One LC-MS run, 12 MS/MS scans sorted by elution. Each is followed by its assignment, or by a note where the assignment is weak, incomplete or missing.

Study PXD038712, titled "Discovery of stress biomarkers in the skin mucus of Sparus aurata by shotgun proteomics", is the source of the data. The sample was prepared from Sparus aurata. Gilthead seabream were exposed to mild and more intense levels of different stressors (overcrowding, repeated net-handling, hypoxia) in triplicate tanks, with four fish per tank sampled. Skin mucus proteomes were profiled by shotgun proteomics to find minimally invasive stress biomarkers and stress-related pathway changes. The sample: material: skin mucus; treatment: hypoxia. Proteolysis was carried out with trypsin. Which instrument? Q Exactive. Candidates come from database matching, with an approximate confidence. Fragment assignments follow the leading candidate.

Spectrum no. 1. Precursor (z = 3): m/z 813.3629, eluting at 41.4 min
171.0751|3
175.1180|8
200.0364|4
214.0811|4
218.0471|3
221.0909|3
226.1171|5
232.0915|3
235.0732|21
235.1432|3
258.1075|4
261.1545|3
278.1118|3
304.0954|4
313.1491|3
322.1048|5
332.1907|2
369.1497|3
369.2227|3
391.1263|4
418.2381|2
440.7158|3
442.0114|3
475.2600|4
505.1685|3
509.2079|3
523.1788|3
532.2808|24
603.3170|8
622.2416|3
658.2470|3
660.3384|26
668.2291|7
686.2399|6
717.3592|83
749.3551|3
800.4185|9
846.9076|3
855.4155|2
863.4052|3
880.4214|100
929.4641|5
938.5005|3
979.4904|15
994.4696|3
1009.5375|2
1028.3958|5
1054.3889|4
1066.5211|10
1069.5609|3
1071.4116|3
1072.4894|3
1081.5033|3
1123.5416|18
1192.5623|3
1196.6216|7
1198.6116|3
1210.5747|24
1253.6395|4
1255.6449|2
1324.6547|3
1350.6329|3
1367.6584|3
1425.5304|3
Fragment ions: nothing assigned
Proposed peptide: no confident match

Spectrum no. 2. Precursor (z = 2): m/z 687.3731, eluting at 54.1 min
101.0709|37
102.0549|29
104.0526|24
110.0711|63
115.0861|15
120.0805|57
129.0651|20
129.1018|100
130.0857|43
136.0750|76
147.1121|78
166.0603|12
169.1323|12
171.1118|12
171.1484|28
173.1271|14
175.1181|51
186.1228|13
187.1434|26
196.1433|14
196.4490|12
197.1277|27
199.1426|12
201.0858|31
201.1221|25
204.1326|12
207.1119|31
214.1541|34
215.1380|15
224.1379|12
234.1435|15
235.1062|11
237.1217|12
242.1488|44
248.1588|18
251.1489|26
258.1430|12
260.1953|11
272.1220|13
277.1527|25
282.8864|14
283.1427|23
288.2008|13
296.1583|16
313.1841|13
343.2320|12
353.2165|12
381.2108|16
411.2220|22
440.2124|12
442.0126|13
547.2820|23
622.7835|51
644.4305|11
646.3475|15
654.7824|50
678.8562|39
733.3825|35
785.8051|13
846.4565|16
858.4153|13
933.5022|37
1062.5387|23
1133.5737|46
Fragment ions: y1 +R = 175.1181, y6 = 733.3825, y7 +I = 846.4565, y8 +S = 933.5022, a1 = 101.0709, parent-NH3++ = 678.8562, immonium M = 104.0526
Proposed peptide: QVVNSIWLMGAR
Reliability: 0.45

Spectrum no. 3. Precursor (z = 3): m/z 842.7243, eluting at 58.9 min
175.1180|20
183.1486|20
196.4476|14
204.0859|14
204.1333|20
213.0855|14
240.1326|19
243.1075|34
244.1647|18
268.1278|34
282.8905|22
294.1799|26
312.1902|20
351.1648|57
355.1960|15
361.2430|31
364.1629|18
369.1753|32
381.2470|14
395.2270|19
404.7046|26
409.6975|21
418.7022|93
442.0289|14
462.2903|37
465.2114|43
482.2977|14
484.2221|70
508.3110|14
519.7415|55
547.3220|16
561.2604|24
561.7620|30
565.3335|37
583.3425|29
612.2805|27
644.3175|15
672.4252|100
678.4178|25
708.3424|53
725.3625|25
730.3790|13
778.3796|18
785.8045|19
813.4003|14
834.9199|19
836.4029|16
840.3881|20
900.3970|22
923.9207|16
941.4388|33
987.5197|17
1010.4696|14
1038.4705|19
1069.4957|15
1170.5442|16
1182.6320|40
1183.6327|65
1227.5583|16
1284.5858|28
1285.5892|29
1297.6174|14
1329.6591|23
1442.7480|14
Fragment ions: nothing assigned
Proposed peptide: no peptide assigned

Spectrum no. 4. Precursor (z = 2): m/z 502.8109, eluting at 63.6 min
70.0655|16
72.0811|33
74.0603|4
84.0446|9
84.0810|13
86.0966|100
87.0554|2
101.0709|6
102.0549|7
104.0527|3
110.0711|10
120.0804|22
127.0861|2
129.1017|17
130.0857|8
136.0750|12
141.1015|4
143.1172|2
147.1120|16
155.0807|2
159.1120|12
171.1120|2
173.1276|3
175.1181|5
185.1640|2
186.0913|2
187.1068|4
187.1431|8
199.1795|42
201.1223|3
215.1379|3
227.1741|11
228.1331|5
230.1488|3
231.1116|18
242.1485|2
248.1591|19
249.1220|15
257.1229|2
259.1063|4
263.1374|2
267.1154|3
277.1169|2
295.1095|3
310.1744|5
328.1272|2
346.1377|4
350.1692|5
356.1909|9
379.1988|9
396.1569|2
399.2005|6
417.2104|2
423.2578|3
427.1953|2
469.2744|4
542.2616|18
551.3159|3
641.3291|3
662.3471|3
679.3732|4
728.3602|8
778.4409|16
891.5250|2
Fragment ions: y1 +K = 147.1120, y2 +Y = 310.1744, y3 +I = 423.2578, y4 +Q = 551.3159, y5 +Q = 679.3732, y6 +V = 778.4409, y7 +I = 891.5250, b2 +LI = 227.1741, y1-H2O = 129.1017, y1-NH3 = 130.0857, y5-NH3 = 662.3471, a2 = 199.1795, internal-VQ = 228.1331, internal-QI = 242.1485, internal-QQ = 257.1229, internal-VQQ = 356.1909, internal-IVQQ = 469.2744, immonium V = 72.0811, immonium Q-NH3 = 84.0446, immonium K-NH3 = 84.0810, immonium L/I = 86.0966, immonium Q = 101.0709, immonium Y = 136.0750
Proposed peptide: LIVQQIYK
Reliability: 0.99
Monoisotopic mass: 1003.6066 Da
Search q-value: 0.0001
Probable co-eluting peptide: EFSVYMTK (2+), giving y2 = 248.1591, b2 = 277.1169, y3 = 379.1988, y4 = 542.2616, y5 = 641.3291, y6 = 728.3602

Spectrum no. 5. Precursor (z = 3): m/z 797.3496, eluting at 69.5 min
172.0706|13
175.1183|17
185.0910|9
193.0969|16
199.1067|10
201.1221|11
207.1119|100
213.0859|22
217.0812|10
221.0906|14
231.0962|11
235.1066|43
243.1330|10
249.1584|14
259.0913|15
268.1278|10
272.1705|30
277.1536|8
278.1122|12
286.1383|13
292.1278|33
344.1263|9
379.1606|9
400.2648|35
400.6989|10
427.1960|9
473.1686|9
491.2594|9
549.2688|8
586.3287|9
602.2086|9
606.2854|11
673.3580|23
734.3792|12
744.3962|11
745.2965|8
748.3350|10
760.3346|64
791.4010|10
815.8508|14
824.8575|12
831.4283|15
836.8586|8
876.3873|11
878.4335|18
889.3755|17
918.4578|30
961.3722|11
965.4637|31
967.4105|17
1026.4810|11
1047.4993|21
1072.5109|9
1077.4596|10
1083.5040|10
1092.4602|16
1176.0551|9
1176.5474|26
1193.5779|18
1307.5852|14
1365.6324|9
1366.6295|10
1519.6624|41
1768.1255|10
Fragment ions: nothing assigned
Proposed peptide: unknown
Part of the spectrum fits: TPVKEPNSENVDISSGSGVTGWK (3+), giving b2 = 199.1067, y4 = 491.2594, y7 = 734.3792, y8 = 791.4010, y9 = 878.4335, y10 = 965.4637, y12 = 1193.5779

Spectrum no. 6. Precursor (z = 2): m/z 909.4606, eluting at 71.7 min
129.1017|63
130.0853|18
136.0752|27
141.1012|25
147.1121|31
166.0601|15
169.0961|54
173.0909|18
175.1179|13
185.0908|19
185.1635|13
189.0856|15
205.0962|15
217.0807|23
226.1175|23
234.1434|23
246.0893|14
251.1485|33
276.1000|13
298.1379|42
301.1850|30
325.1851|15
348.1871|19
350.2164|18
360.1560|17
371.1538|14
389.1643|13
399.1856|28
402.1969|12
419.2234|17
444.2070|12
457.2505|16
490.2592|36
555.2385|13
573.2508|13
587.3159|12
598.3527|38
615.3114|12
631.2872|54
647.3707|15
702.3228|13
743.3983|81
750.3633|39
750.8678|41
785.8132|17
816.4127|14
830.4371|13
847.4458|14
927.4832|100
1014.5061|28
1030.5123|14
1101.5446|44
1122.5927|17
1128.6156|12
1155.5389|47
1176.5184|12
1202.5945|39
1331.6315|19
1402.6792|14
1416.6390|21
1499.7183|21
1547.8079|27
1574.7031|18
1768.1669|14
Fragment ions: nothing assigned
Proposed peptide: not identified

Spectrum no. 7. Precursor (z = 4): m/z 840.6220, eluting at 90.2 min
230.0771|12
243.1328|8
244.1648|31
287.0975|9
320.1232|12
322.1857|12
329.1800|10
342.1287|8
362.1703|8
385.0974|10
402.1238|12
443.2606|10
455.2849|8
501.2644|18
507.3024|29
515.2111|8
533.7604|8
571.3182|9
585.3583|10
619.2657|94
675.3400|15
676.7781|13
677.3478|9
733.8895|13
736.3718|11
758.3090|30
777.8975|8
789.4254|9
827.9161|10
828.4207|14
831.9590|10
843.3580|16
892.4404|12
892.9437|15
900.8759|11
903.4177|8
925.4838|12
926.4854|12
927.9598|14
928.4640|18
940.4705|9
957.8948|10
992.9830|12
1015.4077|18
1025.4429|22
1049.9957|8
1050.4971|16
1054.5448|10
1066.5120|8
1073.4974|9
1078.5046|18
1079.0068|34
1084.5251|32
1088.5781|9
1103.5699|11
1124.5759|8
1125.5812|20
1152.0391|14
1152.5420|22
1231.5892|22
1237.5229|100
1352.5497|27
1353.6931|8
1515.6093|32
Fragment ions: y2 +FR = 322.1857, y4 +GK = 507.3024, y6 +ND = 736.3718, y8 +C[Carbamidomethyl]E = 1025.4429, y10 +PD = 1237.5229, y10++ = 619.2657, y11 +D = 1352.5497, y11++ = 676.7781, y12 +Y = 1515.6093, y12++ = 758.3090, y14++ +GI = 843.3580, y15++ +D = 900.8759, y16++ +N = 957.8948, y17++ +D = 1015.4077, b3 +TNI = 329.1800, b6 +GGK = 571.3182, b11 = 1084.5251, b12 +F = 1231.5892, b11-H2O = 1066.5120, b11-H2O++ = 533.7604, internal-DN = 230.0771, internal-NDG = 287.0975, internal-PDE = 342.1287, internal-FVD = 362.1703, internal-DNDG = 402.1238
Proposed peptide: TNIGGKPDETAFVDNDGIYDPDC[Carbamidomethyl]ENDGKFR
Reliability: 0.99
Monoisotopic mass: 3358.4684 Da
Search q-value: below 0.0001

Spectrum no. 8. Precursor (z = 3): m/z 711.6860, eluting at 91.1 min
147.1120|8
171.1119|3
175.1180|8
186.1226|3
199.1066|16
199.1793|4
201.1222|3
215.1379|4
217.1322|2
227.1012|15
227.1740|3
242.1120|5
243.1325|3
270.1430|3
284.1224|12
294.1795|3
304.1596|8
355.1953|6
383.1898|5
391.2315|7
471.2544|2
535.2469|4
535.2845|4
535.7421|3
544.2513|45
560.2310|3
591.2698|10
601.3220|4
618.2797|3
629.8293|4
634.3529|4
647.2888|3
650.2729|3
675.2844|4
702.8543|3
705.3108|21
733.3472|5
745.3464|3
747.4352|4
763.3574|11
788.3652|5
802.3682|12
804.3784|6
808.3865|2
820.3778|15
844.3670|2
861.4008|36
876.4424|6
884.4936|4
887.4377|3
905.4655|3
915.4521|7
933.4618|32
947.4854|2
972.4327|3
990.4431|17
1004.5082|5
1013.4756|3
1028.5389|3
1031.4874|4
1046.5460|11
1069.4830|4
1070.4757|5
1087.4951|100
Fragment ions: y1 +R = 175.1180, y2 +E = 304.1596, y5 +GTE = 591.2698, y6 +N = 705.3108, y7 +V = 804.3784, y8 +G = 861.4008, y9 +E = 990.4431, y10 +P = 1087.4951, y10++ = 544.2513, b2 +AV = 171.1119, b5 +GKD = 471.2544, b7 +DF = 733.3472, b8 +S = 820.3778, b9 +L = 933.4618, b10 +I = 1046.5460, b18++ = 915.4521, y8-NH3 = 844.3670, y9-H2O = 972.4327, y10-H2O = 1069.4830, y10-NH3 = 1070.4757, y10-H2O++ = 535.2469, y10-NH3++ = 535.7421, b8-H2O = 802.3682, b10-H2O = 1028.5389, a9 = 905.4655, internal-GK = 186.1226, internal-PE-CO = 199.1066, internal-LI-CO = 199.1793, internal-SL = 201.1222, internal-PE = 227.1012, internal-LI = 227.1740, internal-PEG = 284.1224, internal-PEGV = 383.1898
Proposed peptide: AVGKDDFSLIPEGVNGTEER
Reliability: 0.99
Monoisotopic mass: 2132.0386 Da
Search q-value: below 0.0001

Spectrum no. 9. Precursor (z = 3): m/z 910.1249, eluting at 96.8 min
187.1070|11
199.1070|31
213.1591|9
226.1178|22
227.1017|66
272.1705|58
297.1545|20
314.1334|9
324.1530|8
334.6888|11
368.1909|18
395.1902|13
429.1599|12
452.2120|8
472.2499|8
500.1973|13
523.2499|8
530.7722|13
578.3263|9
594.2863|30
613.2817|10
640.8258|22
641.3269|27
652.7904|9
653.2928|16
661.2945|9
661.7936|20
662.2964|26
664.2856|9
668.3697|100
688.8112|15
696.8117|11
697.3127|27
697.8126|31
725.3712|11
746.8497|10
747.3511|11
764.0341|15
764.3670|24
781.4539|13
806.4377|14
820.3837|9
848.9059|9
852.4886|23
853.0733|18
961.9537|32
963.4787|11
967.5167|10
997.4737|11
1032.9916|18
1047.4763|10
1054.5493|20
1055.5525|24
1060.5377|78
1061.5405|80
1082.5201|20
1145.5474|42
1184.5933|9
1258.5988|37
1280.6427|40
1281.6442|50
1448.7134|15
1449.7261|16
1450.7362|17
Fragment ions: nothing assigned
Proposed peptide: unknown

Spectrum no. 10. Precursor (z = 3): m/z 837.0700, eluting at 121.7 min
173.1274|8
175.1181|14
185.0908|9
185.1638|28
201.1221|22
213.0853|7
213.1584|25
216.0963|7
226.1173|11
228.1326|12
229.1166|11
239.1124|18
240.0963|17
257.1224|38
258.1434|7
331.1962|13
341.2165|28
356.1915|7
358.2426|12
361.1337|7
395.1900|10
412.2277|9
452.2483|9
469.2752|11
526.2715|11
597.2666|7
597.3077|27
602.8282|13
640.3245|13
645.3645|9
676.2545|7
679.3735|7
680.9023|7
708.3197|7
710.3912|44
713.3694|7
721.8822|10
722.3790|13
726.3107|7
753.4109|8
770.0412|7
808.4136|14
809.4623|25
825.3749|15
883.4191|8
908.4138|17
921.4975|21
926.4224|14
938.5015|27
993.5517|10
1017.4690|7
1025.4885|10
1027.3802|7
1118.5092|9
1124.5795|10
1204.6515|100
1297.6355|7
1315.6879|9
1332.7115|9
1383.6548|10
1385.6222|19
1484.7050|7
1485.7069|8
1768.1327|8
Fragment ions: nothing assigned
Proposed peptide: unidentified

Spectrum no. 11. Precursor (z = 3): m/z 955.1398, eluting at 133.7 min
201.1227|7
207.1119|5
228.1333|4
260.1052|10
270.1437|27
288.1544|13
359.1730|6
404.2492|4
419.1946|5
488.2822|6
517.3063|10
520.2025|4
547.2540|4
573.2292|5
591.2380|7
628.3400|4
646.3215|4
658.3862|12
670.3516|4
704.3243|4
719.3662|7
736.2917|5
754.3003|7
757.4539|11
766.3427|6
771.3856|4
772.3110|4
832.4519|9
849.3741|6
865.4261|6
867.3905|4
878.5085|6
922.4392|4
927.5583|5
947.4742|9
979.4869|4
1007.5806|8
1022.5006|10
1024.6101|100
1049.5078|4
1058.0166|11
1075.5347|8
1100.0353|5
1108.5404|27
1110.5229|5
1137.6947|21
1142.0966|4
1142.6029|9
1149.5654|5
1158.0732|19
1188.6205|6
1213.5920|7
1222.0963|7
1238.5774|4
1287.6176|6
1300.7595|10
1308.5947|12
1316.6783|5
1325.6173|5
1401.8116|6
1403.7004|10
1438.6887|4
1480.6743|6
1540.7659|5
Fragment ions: nothing assigned
Proposed peptide: not identified

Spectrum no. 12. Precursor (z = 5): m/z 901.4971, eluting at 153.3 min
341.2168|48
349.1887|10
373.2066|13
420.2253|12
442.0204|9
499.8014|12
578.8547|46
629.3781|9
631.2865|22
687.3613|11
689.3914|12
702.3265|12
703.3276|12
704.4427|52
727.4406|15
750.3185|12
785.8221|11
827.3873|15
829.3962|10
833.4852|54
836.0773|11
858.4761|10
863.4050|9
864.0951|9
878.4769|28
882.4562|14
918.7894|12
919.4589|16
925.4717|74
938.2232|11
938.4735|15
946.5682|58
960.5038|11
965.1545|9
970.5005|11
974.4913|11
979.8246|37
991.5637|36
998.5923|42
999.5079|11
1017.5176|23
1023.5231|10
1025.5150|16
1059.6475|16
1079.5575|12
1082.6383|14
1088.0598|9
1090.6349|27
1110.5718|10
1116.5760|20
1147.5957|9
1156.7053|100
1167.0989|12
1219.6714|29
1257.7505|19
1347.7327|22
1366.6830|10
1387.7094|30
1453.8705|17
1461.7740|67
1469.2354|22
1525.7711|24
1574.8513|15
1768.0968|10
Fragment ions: nothing assigned
Proposed peptide: unknown
Part of the spectrum fits: NLINQEVLTMLLAMAK (2+), giving b3 = 341.2168, y3 = 349.1887, y4 = 420.2253, y9 = 991.5637, y10 = 1090.6349, y11 = 1219.6714, y12 = 1347.7327, y13 = 1461.7740